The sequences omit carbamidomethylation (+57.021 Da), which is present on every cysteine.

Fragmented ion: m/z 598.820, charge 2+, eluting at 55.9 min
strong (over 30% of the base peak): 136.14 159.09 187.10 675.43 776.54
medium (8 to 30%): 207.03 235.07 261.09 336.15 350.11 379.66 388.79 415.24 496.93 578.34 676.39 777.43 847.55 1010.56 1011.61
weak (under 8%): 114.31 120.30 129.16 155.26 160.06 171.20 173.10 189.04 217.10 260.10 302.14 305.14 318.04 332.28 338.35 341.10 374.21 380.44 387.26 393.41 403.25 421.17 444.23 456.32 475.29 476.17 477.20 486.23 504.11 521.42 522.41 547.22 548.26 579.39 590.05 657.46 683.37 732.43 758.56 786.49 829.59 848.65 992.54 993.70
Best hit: SVYATPGFLGGK - 0.99
Calculated monoisotopic mass: 1195.6237 Da; Observed mass: 1195.625 Da; Residues whose order the peaks leave open: S1-V2, G10-K12
Assigned peaks:
120.30: imm F
129.16: y1-18
136.14: imm Y
159.09: a2
187.10: b2
261.09: y3
332.28: b3-18
350.11: b3
374.21: y4
379.66: y8-18^2+
388.79: y8^2+
403.25: b4-18
415.24: y9-18^2+
421.17: b4
496.93: y10-18^2+
521.42: y5
578.34: y6
579.39: y6 M+1
675.43: y7
758.56: y8-18
776.54: y8
777.43: y8 M+1
829.59: y9-18
847.55: y9
848.65: y9 M+1
992.54: y10-18
1010.56: y10
1011.61: y10 M+1

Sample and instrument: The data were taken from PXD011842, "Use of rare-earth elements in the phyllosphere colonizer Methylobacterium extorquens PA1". This one is from Methylorubrum extorquens PA1. Recorded for this sample: strain: PA1; material: bacterial cells; setting: in planta (Arabidopsis thaliana phyllosphere). The digest was prepared with trypsin. Mass spectrometer Orbitrap Fusion, fragmentation HCD. Fragment m/z values are accurate only to about 0.5.